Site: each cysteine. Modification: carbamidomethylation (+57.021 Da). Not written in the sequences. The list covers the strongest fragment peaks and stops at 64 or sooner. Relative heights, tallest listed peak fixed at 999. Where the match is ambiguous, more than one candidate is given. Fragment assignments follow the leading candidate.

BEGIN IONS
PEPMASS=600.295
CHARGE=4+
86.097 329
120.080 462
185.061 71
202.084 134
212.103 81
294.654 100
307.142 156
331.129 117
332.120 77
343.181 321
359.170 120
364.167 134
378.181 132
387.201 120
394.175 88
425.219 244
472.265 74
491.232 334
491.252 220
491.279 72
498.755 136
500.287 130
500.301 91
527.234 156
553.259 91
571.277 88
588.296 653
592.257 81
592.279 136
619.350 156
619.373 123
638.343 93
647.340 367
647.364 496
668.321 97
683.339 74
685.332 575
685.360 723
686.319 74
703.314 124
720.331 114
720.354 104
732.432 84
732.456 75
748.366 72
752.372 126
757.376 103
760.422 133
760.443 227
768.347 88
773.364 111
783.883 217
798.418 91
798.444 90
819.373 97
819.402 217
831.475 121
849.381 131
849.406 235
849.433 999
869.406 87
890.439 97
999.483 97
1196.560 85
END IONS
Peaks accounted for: 307.142 -> y2 | 394.175 -> y3 | 491.232 -> y4 | 592.279 -> y5 | 720.331 -> y6 | 890.439 -> y8 | 202.084 -> b2 | 331.129 -> b3 | 703.314 -> y6-NH3 | 86.097 -> Imm-L/I
Match: SNELGDVGVHCVLQGLQTPSCK
Assignment confidence: high, 90%
Elemental formula: C99H164N30O35S2
Share of listed intensity explained: 14%
Backbone bonds with an ion: 8 of 21
From protein: Ribonuclease inhibitor (RNH1, P13489)
Organism: Homo sapiens
Neutral mass: 2397.151 Da
Order not fixed by the main ion series: S1-N2, L4-Q14, G15-L16, C21-K22

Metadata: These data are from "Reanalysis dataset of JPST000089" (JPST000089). The sample material stems from Homo sapiens. The sample: strain: TIG-120; material: dermal fibroblast cells. Proteolytic enzyme: trypsin. The mass spectrometer used for acquisition was TripleTOF 5600.